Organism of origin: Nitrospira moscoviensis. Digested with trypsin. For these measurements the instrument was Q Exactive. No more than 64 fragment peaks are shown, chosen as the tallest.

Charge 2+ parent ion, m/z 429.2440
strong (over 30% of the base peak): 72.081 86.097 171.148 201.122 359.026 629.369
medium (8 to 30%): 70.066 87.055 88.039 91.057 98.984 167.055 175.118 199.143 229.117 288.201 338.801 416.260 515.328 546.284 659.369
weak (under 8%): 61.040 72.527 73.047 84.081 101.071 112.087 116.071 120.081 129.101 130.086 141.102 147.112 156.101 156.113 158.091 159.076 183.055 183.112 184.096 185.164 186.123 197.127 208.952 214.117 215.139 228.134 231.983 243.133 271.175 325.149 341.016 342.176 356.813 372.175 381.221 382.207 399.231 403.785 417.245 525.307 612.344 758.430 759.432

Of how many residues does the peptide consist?
The peptide has 7 residues.

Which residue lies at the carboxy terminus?
Arginine, i.e. R.

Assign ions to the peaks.
y1 +R at 175.12 | y2 +I at 288.20 | y3 +Q at 416.26 | y4 +V at 515.33 | y5 +N at 629.37 | b2 +DL at 229.12 | y1-NH3 at 158.09 | y2-NH3 at 271.18 | y3-NH3 at 399.23 | y5-NH3 at 612.34 | b3-H2O at 325.15 | a1 at 88.04 | a2 at 201.12 | NV-CO internal at 186.12 | NV internal at 214.12 | LN internal at 228.13 | NVQ internal at 342.18 | V immonium at 72.08 | L/I immonium at 86.10 | N immonium at 87.06 | Q immonium at 101.07 | R-NH3 immonium at 112.09

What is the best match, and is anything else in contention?
DLNVQIR
Confidence: 0.99

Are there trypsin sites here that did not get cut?
It has none.